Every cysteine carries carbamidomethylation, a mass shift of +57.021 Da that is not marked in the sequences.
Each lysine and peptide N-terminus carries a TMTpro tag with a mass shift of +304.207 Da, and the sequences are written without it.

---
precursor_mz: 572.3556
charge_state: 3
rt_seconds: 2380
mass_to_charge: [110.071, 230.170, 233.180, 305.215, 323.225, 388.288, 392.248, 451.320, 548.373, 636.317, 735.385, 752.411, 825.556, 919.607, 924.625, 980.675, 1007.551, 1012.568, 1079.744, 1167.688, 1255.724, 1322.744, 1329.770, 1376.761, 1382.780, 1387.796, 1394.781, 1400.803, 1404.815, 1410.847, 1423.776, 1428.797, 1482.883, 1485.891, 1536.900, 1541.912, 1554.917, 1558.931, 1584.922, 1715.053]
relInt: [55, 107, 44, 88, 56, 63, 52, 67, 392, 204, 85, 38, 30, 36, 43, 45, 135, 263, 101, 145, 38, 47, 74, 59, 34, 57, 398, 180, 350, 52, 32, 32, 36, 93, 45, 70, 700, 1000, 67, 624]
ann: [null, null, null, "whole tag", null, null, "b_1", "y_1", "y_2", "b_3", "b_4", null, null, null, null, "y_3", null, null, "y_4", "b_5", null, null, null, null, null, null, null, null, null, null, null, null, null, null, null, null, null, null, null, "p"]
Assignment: SEDVKPK [0.99]
PTMs: only the fixed ones
Molecular formula: C58[13C]21H134N12[15N]6O22
Monoisotopic mass: 1714.0447 Da
Share of listed intensity explained: 30%
Cleavages seen: 5 of 6
Protein's organism: Rattus norvegicus
Measured neutral mass: 1714.045 Da

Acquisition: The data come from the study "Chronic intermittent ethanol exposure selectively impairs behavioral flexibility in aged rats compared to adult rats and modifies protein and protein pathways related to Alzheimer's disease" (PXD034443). The sample was obtained from Rattus norvegicus. Conditions of this sample: material: hippocampus; time: young adult (8 weeks old at start); tmt mix: ethanol gavage and water gavage rats; fraction: 4. Protease used: trypsin. The experiment used Q Exactive HF as its mass spectrometer.